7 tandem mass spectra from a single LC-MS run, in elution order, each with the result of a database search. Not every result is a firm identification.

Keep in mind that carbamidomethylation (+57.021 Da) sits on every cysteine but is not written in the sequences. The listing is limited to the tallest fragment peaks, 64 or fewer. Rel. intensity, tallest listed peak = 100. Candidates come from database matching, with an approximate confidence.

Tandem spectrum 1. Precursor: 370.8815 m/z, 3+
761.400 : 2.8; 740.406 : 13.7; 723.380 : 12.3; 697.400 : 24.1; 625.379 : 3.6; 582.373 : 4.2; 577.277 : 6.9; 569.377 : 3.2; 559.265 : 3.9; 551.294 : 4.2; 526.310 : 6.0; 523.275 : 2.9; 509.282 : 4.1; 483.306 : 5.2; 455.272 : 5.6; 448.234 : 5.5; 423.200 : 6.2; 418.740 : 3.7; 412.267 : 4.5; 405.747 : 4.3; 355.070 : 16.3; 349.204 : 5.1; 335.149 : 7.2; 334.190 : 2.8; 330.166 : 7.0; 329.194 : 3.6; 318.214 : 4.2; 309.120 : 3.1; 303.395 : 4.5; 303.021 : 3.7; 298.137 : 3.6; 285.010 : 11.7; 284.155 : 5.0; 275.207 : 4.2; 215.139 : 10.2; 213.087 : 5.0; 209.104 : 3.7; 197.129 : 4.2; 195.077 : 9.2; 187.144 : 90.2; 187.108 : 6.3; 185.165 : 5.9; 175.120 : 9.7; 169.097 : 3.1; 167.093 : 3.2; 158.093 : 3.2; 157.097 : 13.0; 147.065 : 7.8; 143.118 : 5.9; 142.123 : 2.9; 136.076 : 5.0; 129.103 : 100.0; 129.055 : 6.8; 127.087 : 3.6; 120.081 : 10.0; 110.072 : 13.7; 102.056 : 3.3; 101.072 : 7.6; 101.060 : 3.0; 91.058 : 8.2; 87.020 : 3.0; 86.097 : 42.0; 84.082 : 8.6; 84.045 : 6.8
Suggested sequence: unknown

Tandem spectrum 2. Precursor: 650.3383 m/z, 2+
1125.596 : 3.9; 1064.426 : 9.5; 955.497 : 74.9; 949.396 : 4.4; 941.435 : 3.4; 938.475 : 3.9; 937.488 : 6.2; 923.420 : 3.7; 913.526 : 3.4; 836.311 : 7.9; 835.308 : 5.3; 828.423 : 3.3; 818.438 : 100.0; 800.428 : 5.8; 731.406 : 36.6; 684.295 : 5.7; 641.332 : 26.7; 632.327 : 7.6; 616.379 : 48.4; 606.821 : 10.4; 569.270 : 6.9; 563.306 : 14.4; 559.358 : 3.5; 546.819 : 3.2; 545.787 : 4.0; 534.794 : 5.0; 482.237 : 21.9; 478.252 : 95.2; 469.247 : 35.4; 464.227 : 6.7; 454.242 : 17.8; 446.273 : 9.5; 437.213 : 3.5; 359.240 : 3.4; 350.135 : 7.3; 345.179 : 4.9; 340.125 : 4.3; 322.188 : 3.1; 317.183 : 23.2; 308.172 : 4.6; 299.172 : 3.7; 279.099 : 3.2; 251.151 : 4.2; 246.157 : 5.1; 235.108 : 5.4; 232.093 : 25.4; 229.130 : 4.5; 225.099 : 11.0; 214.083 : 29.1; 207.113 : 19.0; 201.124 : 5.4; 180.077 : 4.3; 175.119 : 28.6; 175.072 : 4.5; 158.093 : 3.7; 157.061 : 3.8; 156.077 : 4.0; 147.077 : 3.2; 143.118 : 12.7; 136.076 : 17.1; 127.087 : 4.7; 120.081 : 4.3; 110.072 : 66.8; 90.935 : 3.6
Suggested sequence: SSGIHSN(deam)GLSLAR (prob. 99%)
Calculated monoisotopic mass: 1298.6579 Da | Backbone bonds with an ion: 12 of 12 | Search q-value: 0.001 | Organism: Methanococcus maripaludis
Peaks accounted for:
1125.596 : 3.9 <y11>; 1064.426 : 9.5 <n/a>; 955.497 : 74.9 <y9>; 949.396 : 4.4 <n/a>; 941.435 : 3.4 <b10>; 938.475 : 3.9 <y9-NH3>; 937.488 : 6.2 <y9-H2O>; 923.420 : 3.7 <b10-H2O>; 913.526 : 3.4 <n/a>; 836.311 : 7.9 <n/a>; 835.308 : 5.3 <n/a>; 828.423 : 3.3 <n/a>; 818.438 : 100.0 <y8>; 800.428 : 5.8 <y8-H2O>; 731.406 : 36.6 <y7>; 684.295 : 5.7 <b7>; 641.332 : 26.7 <prec-H2O++>; 632.327 : 7.6 <n/a>; 616.379 : 48.4 <y6>; 606.821 : 10.4 <y12++>; 569.270 : 6.9 <b6>; 563.306 : 14.4 <y11++>; 559.358 : 3.5 <y5>; 546.819 : 3.2 <n/a>; 545.787 : 4.0 <n/a>; 534.794 : 5.0 <y10++>; 482.237 : 21.9 <b5>; 478.252 : 95.2 <y9++>; 469.247 : 35.4 <y9-H2O++>; 464.227 : 6.7 <b5-H2O>; 454.242 : 17.8 <a5>; 446.273 : 9.5 <y4>; 437.213 : 3.5 <n/a>; 359.240 : 3.4 <y3>; 350.135 : 7.3 <n/a>; 345.179 : 4.9 <b4>; 340.125 : 4.3 <int HSN(deam)>; 322.188 : 3.1 <n/a>; 317.183 : 23.2 <a4>; 308.172 : 4.6 <int GIH>; 299.172 : 3.7 <n/a>; 279.099 : 3.2 <n/a>; 251.151 : 4.2 <int IH>; 246.157 : 5.1 <y2>; 235.108 : 5.4 <n/a>; 232.093 : 25.4 <b3>; 229.130 : 4.5 <y2-NH3>; 225.099 : 11.0 <int HS>; 214.083 : 29.1 <b3-H2O>; 207.113 : 19.0 <n/a>; 201.124 : 5.4 <int LS>; 180.077 : 4.3 <n/a>; 175.119 : 28.6 <y1>; 175.072 : 4.5 <b2>; 158.093 : 3.7 <y1-NH3>; 157.061 : 3.8 <b2-H2O>; 156.077 : 4.0 <n/a>; 147.077 : 3.2 <a2>; 143.118 : 12.7 <n/a>; 136.076 : 17.1 <n/a>; 127.087 : 4.7 <n/a>; 120.081 : 4.3 <n/a>; 110.072 : 66.8 <immonium H>; 90.935 : 3.6 <n/a>

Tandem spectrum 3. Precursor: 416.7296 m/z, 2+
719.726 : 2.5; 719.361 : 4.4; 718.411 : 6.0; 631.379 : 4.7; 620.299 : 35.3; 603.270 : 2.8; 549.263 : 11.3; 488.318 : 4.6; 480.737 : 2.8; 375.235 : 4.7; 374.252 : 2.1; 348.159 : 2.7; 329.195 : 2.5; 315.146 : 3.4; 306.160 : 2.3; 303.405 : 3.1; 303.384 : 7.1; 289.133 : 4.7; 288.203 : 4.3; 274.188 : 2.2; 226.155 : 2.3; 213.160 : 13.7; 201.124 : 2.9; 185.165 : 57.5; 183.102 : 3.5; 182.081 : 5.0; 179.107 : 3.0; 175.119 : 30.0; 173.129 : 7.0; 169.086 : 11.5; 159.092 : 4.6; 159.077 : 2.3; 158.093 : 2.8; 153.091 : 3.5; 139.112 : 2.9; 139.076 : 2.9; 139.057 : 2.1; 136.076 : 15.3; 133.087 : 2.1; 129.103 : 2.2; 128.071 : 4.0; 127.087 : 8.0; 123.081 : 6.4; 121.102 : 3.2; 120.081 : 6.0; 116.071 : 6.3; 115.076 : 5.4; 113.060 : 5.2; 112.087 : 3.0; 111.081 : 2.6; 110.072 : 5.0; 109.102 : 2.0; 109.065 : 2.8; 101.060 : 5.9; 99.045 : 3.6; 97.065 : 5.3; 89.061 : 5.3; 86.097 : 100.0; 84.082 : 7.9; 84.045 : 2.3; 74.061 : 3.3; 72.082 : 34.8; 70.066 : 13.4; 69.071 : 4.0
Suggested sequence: LVAGWMR (prob. 98%)
Calculated monoisotopic mass: 831.4425 Da | Backbone bonds with an ion: 5 of 6 | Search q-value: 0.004 | Organism: Methanococcus maripaludis
Peaks accounted for:
719.726 : 2.5 <n/a>; 719.361 : 4.4 <y6>; 718.411 : 6.0 <n/a>; 631.379 : 4.7 <n/a>; 620.299 : 35.3 <y5>; 603.270 : 2.8 <y5-NH3>; 549.263 : 11.3 <y4>; 488.318 : 4.6 <n/a>; 480.737 : 2.8 <n/a>; 375.235 : 4.7 <n/a>; 374.252 : 2.1 <n/a>; 348.159 : 2.7 <n/a>; 329.195 : 2.5 <n/a>; 315.146 : 3.4 <int AGW>; 306.160 : 2.3 <y2>; 303.405 : 3.1 <n/a>; 303.384 : 7.1 <n/a>; 289.133 : 4.7 <y2-NH3>; 288.203 : 4.3 <n/a>; 274.188 : 2.2 <n/a>; 226.155 : 2.3 <n/a>; 213.160 : 13.7 <b2>; 201.124 : 2.9 <n/a>; 185.165 : 57.5 <a2>; 183.102 : 3.5 <n/a>; 182.081 : 5.0 <n/a>; 179.107 : 3.0 <n/a>; 175.119 : 30.0 <y1>; 173.129 : 7.0 <n/a>; 169.086 : 11.5 <n/a>; 159.092 : 4.6 <immonium W>; 159.077 : 2.3 <n/a>; 158.093 : 2.8 <y1-NH3>; 153.091 : 3.5 <n/a>; 139.112 : 2.9 <n/a>; 139.076 : 2.9 <n/a>; 139.057 : 2.1 <n/a>; 136.076 : 15.3 <n/a>; 133.087 : 2.1 <n/a>; 129.103 : 2.2 <n/a>; 128.071 : 4.0 <n/a>; 127.087 : 8.0 <n/a>; 123.081 : 6.4 <n/a>; 121.102 : 3.2 <n/a>; 120.081 : 6.0 <n/a>; 116.071 : 6.3 <n/a>; 115.076 : 5.4 <n/a>; 113.060 : 5.2 <n/a>; 112.087 : 3.0 <immonium R-NH3>; 111.081 : 2.6 <n/a>; 110.072 : 5.0 <n/a>; 109.102 : 2.0 <n/a>; 109.065 : 2.8 <n/a>; 101.060 : 5.9 <n/a>; 99.045 : 3.6 <n/a>; 97.065 : 5.3 <n/a>; 89.061 : 5.3 <n/a>; 86.097 : 100.0 <immonium L/I>; 84.082 : 7.9 <n/a>; 84.045 : 2.3 <n/a>; 74.061 : 3.3 <n/a>; 72.082 : 34.8 <immonium V>; 70.066 : 13.4 <n/a>; 69.071 : 4.0 <n/a>

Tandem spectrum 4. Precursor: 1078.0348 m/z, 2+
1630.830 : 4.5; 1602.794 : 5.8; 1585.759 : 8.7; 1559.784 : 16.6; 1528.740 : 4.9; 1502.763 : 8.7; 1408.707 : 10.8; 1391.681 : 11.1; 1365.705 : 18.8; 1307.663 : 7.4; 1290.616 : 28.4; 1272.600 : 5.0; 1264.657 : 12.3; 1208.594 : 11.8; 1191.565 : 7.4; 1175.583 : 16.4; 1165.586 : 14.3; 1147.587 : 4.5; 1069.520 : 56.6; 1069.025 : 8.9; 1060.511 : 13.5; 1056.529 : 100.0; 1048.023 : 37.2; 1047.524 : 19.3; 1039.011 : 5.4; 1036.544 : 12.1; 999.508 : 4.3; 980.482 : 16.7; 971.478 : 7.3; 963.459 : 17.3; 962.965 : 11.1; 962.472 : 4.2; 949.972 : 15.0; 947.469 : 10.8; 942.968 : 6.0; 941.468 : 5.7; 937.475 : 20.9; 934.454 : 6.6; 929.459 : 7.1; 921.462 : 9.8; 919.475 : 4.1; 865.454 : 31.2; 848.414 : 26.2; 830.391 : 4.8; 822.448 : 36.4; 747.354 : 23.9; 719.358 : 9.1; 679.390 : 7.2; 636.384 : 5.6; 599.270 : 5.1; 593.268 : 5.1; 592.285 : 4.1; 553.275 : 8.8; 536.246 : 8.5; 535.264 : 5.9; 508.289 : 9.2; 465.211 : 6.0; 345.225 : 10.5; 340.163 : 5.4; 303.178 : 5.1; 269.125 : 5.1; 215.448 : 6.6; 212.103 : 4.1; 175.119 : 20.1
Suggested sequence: GGVGPNAGHTVEVDGEK(carb)YGIR (prob. 90%)
Calculated monoisotopic mass: 2154.0454 Da | Backbone bonds with an ion: 12 of 20 | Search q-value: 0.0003 | Organism: Methanococcus maripaludis
Peaks accounted for:
1630.830 : 4.5 <n/a>; 1602.794 : 5.8 <y14>; 1585.759 : 8.7 <y14-NH3>; 1559.784 : 16.6 <n/a>; 1528.740 : 4.9 <y13-NH3>; 1502.763 : 8.7 <n/a>; 1408.707 : 10.8 <y12>; 1391.681 : 11.1 <y12-NH3>; 1365.705 : 18.8 <n/a>; 1307.663 : 7.4 <y11>; 1290.616 : 28.4 <b14>; 1272.600 : 5.0 <b14-H2O>; 1264.657 : 12.3 <n/a>; 1208.594 : 11.8 <y10>; 1191.565 : 7.4 <y10-NH3>; 1175.583 : 16.4 <b13>; 1165.586 : 14.3 <n/a>; 1147.587 : 4.5 <a13>; 1069.520 : 56.6 <prec-NH3++>; 1069.025 : 8.9 <prec-H2O++>; 1060.511 : 13.5 <n/a>; 1056.529 : 100.0 <n/a>; 1048.023 : 37.2 <n/a>; 1047.524 : 19.3 <n/a>; 1039.011 : 5.4 <n/a>; 1036.544 : 12.1 <n/a>; 999.508 : 4.3 <n/a>; 980.482 : 16.7 <y8>; 971.478 : 7.3 <y18++>; 963.459 : 17.3 <y8-NH3>; 962.965 : 11.1 <y18-NH3++>; 962.472 : 4.2 <y8-H2O>; 949.972 : 15.0 <n/a>; 947.469 : 10.8 <b11>; 942.968 : 6.0 <y17++>; 941.468 : 5.7 <n/a>; 937.475 : 20.9 <n/a>; 934.454 : 6.6 <y17-NH3++>; 929.459 : 7.1 <b11-H2O>; 921.462 : 9.8 <n/a>; 919.475 : 4.1 <a11>; 865.454 : 31.2 <y7>; 848.414 : 26.2 <n/a>; 830.391 : 4.8 <b10-H2O>; 822.448 : 36.4 <n/a>; 747.354 : 23.9 <b9>; 719.358 : 9.1 <a9>; 679.390 : 7.2 <y5>; 636.384 : 5.6 <n/a>; 599.270 : 5.1 <n/a>; 593.268 : 5.1 <b8-NH3>; 592.285 : 4.1 <b8-H2O>; 553.275 : 8.8 <b7>; 536.246 : 8.5 <b7-NH3>; 535.264 : 5.9 <b7-H2O>; 508.289 : 9.2 <y4>; 465.211 : 6.0 <b6-NH3>; 345.225 : 10.5 <y3>; 340.163 : 5.4 <int GPNA>; 303.178 : 5.1 <n/a>; 269.125 : 5.1 <int GPN>; 215.448 : 6.6 <n/a>; 212.103 : 4.1 <int PN>; 175.119 : 20.1 <y1>

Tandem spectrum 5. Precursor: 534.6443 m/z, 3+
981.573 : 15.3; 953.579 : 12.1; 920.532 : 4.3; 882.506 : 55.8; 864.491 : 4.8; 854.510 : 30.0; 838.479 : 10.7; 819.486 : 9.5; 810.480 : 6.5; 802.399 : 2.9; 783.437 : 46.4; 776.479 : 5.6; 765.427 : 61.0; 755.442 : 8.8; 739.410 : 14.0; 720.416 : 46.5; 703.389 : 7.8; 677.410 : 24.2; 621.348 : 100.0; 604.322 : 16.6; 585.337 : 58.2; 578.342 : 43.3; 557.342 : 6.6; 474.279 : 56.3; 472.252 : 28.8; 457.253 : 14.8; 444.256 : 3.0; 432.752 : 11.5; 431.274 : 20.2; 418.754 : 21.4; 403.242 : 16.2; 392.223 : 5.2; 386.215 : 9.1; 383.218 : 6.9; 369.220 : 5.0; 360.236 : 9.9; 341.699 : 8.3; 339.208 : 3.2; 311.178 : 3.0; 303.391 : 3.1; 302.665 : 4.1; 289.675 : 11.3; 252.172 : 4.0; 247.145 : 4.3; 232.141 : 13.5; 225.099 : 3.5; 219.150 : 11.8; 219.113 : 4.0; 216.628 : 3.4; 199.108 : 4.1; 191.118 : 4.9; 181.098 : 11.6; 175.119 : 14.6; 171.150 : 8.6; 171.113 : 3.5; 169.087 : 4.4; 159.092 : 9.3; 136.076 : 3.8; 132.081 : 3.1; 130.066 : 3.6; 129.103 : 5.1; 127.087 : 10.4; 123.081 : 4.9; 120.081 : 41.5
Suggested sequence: SRVEIPTVVFAK(carb)GR (prob. 90%)
Calculated monoisotopic mass: 1600.9049 Da | Backbone bonds with an ion: 10 of 13 | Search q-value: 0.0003
Peaks accounted for:
981.573 : 15.3 <b9>; 953.579 : 12.1 <a9>; 920.532 : 4.3 <y8>; 882.506 : 55.8 <b8>; 864.491 : 4.8 <b8-H2O>; 854.510 : 30.0 <a8>; 838.479 : 10.7 <n/a>; 819.486 : 9.5 <y7>; 810.480 : 6.5 <n/a>; 802.399 : 2.9 <n/a>; 783.437 : 46.4 <b7>; 776.479 : 5.6 <n/a>; 765.427 : 61.0 <b7-H2O>; 755.442 : 8.8 <a7>; 739.410 : 14.0 <n/a>; 720.416 : 46.5 <y6>; 703.389 : 7.8 <y6-NH3>; 677.410 : 24.2 <n/a>; 621.348 : 100.0 <y5>; 604.322 : 16.6 <y5-NH3>; 585.337 : 58.2 <b5>; 578.342 : 43.3 <n/a>; 557.342 : 6.6 <a5>; 474.279 : 56.3 <y4>; 472.252 : 28.8 <b4>; 457.253 : 14.8 <y4-NH3>; 444.256 : 3.0 <a4>; 432.752 : 11.5 <b8-H2O++>; 431.274 : 20.2 <n/a>; 418.754 : 21.4 <n/a>; 403.242 : 16.2 <y3>; 392.223 : 5.2 <b7++>; 386.215 : 9.1 <y3-NH3>; 383.218 : 6.9 <b7-H2O++>; 369.220 : 5.0 <n/a>; 360.236 : 9.9 <n/a>; 341.699 : 8.3 <b6++>; 339.208 : 3.2 <n/a>; 311.178 : 3.0 <y5++>; 303.391 : 3.1 <n/a>; 302.665 : 4.1 <y5-NH3++>; 289.675 : 11.3 <n/a>; 252.172 : 4.0 <n/a>; 247.145 : 4.3 <int VF>; 232.141 : 13.5 <y2>; 225.099 : 3.5 <n/a>; 219.150 : 11.8 <int VF-CO>; 219.113 : 4.0 <int FA>; 216.628 : 3.4 <n/a>; 199.108 : 4.1 <int PT>; 191.118 : 4.9 <int FA-CO>; 181.098 : 11.6 <int PT-H2O>; 175.119 : 14.6 <y1>; 171.150 : 8.6 <n/a>; 171.113 : 3.5 <int PT-CO>; 169.087 : 4.4 <n/a>; 159.092 : 9.3 <n/a>; 136.076 : 3.8 <n/a>; 132.081 : 3.1 <n/a>; 130.066 : 3.6 <n/a>; 129.103 : 5.1 <n/a>; 127.087 : 10.4 <n/a>; 123.081 : 4.9 <n/a>; 120.081 : 41.5 <immonium F>

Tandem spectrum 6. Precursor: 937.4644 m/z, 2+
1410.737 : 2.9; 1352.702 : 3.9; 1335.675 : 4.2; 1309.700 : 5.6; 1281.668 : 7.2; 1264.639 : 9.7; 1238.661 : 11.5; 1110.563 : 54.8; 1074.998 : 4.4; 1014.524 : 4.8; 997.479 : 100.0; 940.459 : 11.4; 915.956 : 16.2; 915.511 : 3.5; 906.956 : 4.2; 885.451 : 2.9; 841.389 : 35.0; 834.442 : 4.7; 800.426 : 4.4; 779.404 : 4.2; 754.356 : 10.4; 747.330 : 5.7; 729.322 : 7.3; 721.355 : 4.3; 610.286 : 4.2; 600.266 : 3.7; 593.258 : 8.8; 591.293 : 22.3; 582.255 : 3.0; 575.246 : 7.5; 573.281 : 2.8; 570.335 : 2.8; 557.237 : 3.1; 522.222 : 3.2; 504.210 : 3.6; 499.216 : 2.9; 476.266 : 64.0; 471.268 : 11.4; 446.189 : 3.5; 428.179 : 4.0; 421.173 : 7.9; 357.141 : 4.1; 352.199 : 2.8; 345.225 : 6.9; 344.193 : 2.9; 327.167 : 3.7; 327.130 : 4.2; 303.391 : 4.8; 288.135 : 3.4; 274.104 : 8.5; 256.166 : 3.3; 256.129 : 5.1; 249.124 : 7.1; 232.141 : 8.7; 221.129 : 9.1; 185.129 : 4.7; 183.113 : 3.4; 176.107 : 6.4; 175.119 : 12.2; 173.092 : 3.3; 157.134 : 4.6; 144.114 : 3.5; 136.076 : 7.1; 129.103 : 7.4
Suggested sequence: FTGDTAK(carb)IGVSYDMLGR (prob. 90%)
Calculated monoisotopic mass: 1872.9040 Da | Backbone bonds with an ion: 14 of 16 | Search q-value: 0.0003 | Organism: Methanococcus maripaludis
Peaks accounted for:
1410.737 : 2.9 <n/a>; 1352.702 : 3.9 <y12>; 1335.675 : 4.2 <y12-NH3>; 1309.700 : 5.6 <n/a>; 1281.668 : 7.2 <y11>; 1264.639 : 9.7 <y11-NH3>; 1238.661 : 11.5 <n/a>; 1110.563 : 54.8 <y10>; 1074.998 : 4.4 <n/a>; 1014.524 : 4.8 <n/a>; 997.479 : 100.0 <y9>; 940.459 : 11.4 <y8>; 915.956 : 16.2 <n/a>; 915.511 : 3.5 <n/a>; 906.956 : 4.2 <n/a>; 885.451 : 2.9 <n/a>; 841.389 : 35.0 <y7>; 834.442 : 4.7 <n/a>; 800.426 : 4.4 <n/a>; 779.404 : 4.2 <n/a>; 754.356 : 10.4 <y6>; 747.330 : 5.7 <b7-NH3>; 729.322 : 7.3 <n/a>; 721.355 : 4.3 <n/a>; 610.286 : 4.2 <n/a>; 600.266 : 3.7 <n/a>; 593.258 : 8.8 <b6>; 591.293 : 22.3 <y5>; 582.255 : 3.0 <n/a>; 575.246 : 7.5 <b6-H2O>; 573.281 : 2.8 <y5-H2O>; 570.335 : 2.8 <n/a>; 557.237 : 3.1 <n/a>; 522.222 : 3.2 <b5>; 504.210 : 3.6 <b5-H2O>; 499.216 : 2.9 <n/a>; 476.266 : 64.0 <y4>; 471.268 : 11.4 <n/a>; 446.189 : 3.5 <n/a>; 428.179 : 4.0 <n/a>; 421.173 : 7.9 <b4>; 357.141 : 4.1 <n/a>; 352.199 : 2.8 <n/a>; 345.225 : 6.9 <y3>; 344.193 : 2.9 <int TAK(carb)>; 327.167 : 3.7 <n/a>; 327.130 : 4.2 <n/a>; 303.391 : 4.8 <n/a>; 288.135 : 3.4 <b3-H2O>; 274.104 : 8.5 <int TGD>; 256.166 : 3.3 <n/a>; 256.129 : 5.1 <n/a>; 249.124 : 7.1 <b2>; 232.141 : 8.7 <y2>; 221.129 : 9.1 <a2>; 185.129 : 4.7 <n/a>; 183.113 : 3.4 <n/a>; 176.107 : 6.4 <n/a>; 175.119 : 12.2 <y1>; 173.092 : 3.3 <int TA>; 157.134 : 4.6 <n/a>; 144.114 : 3.5 <n/a>; 136.076 : 7.1 <immonium Y>; 129.103 : 7.4 <n/a>

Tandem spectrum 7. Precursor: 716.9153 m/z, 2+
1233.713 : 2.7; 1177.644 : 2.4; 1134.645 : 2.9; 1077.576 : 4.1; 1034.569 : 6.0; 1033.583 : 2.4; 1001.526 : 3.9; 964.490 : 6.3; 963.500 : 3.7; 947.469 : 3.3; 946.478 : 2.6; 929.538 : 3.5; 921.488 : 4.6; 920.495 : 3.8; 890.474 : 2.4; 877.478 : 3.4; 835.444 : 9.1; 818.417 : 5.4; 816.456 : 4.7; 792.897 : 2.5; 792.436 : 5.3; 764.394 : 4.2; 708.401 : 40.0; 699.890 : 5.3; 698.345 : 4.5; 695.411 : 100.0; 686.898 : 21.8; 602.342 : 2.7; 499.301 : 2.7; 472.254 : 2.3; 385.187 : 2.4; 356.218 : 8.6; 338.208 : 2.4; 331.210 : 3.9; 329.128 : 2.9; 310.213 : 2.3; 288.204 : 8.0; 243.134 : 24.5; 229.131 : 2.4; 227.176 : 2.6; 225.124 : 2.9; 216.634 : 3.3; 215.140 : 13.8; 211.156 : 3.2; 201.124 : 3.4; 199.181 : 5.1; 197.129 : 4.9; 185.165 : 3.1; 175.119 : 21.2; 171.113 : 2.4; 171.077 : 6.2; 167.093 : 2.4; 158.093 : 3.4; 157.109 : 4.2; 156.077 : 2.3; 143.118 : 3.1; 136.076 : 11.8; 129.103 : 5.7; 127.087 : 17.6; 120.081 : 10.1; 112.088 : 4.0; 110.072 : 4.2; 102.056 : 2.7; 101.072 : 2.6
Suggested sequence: RVFWNILK(carb)SAR (prob. 40%) / none of these (prob. 60%)
Peaks accounted for:
1233.713 : 2.7 <n/a>; 1177.644 : 2.4 <y9>; 1134.645 : 2.9 <n/a>; 1077.576 : 4.1 <n/a>; 1034.569 : 6.0 <n/a>; 1033.583 : 2.4 <n/a>; 1001.526 : 3.9 <n/a>; 964.490 : 6.3 <n/a>; 963.500 : 3.7 <n/a>; 947.469 : 3.3 <n/a>; 946.478 : 2.6 <n/a>; 929.538 : 3.5 <b7>; 921.488 : 4.6 <n/a>; 920.495 : 3.8 <n/a>; 890.474 : 2.4 <n/a>; 877.478 : 3.4 <n/a>; 835.444 : 9.1 <n/a>; 818.417 : 5.4 <n/a>; 816.456 : 4.7 <b6>; 792.897 : 2.5 <n/a>; 792.436 : 5.3 <n/a>; 764.394 : 4.2 <n/a>; 708.401 : 40.0 <prec-NH3++>; 699.890 : 5.3 <n/a>; 698.345 : 4.5 <n/a>; 695.411 : 100.0 <n/a>; 686.898 : 21.8 <n/a>; 602.342 : 2.7 <n/a>; 499.301 : 2.7 <n/a>; 472.254 : 2.3 <n/a>; 385.187 : 2.4 <n/a>; 356.218 : 8.6 <n/a>; 338.208 : 2.4 <n/a>; 331.210 : 3.9 <n/a>; 329.128 : 2.9 <n/a>; 310.213 : 2.3 <n/a>; 288.204 : 8.0 <n/a>; 243.134 : 24.5 <n/a>; 229.131 : 2.4 <y2-NH3>; 227.176 : 2.6 <n/a>; 225.124 : 2.9 <n/a>; 216.634 : 3.3 <n/a>; 215.140 : 13.8 <n/a>; 211.156 : 3.2 <n/a>; 201.124 : 3.4 <n/a>; 199.181 : 5.1 <n/a>; 197.129 : 4.9 <n/a>; 185.165 : 3.1 <n/a>; 175.119 : 21.2 <y1>; 171.113 : 2.4 <n/a>; 171.077 : 6.2 <n/a>; 167.093 : 2.4 <n/a>; 158.093 : 3.4 <y1-NH3>; 157.109 : 4.2 <y1-H2O>; 156.077 : 2.3 <n/a>; 143.118 : 3.1 <n/a>; 136.076 : 11.8 <n/a>; 129.103 : 5.7 <n/a>; 127.087 : 17.6 <n/a>; 120.081 : 10.1 <immonium F>; 112.088 : 4.0 <immonium R-NH3>; 110.072 : 4.2 <n/a>; 102.056 : 2.7 <n/a>; 101.072 : 2.6 <n/a>

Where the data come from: The sample was taken from Methanococcus maripaludis. The study asks which genes and proteins of the methanogenic archaeon Methanococcus maripaludis respond to selenium supply. Five replicate cultures grown with selenite (culture 0) were serially passaged eight times in selenium-free medium (cultures 1 to 8), and the proteome and transcriptome of selenium-adequate and selenium-depleted cells were compared. Selenium sources and putative transporter mutants were further tested with a reporter strain. Sample conditions: strain: JJ (DSM 2067); genome: CP026606; material: cells; medium: McSe medium. Protease for the digest: trypsin. The peptide ions were fragmented by HCD; the mass spectrometer was Q Exactive.